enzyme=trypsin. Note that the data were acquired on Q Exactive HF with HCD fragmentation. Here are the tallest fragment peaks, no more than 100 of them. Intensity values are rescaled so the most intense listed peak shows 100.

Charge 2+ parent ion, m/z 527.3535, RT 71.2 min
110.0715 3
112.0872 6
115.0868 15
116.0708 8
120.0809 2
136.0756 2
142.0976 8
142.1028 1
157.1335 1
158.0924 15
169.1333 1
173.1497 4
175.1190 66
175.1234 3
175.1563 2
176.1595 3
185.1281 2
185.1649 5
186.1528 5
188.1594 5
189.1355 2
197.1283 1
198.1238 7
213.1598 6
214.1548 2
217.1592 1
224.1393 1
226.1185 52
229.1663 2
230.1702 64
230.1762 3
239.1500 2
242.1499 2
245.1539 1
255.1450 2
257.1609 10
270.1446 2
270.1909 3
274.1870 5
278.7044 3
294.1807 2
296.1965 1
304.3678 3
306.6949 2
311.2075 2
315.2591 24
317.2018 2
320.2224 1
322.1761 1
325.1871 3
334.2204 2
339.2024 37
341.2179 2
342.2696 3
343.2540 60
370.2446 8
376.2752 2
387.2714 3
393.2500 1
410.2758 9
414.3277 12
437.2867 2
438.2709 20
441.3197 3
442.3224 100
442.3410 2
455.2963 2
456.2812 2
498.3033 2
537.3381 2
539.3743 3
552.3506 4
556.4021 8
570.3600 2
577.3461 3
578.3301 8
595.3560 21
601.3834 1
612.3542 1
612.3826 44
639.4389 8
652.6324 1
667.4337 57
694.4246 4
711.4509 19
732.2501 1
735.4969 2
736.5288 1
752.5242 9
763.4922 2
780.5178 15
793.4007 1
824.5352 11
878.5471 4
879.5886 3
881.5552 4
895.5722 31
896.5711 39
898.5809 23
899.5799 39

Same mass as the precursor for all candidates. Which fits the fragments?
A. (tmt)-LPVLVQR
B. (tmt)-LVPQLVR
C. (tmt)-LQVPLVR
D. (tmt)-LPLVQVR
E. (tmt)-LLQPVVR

Choose B, (tmt)-LVPQLVR. b and y ions with a match: 5 for A, 12 for B, 8 for C, 6 for D and 6 for E.

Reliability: 0.99
Ion assignments:
175.12 y1+
274.19 y2+
387.27 y3+
612.38 y5+
306.69 y5++
711.45 y6+
343.25 b1+
442.32 b2+
539.37 b3+
667.43 b4+
780.52 b5+
879.59 b6+
158.09 y1-NH3+
257.16 y2-NH3+
370.24 y3-NH3+
498.30 y4-NH3+
595.36 y5-NH3+
694.42 y6-NH3+
763.49 b5-NH3+
315.26 a1+
414.33 a2+
639.44 a4+
752.52 a5+
169.13 internal-VP-CO
185.16 internal-LV-CO
197.13 internal-VP
198.12 internal-PQ-CO
213.16 internal-LV
214.15 internal-QL-CO
226.12 internal-PQ
242.15 internal-QL
325.19 internal-VPQ
339.20 internal-PQL
341.22 internal-QLV
438.27 internal-VPQL
112.09 Imm-R-NH3
230.17 tag ion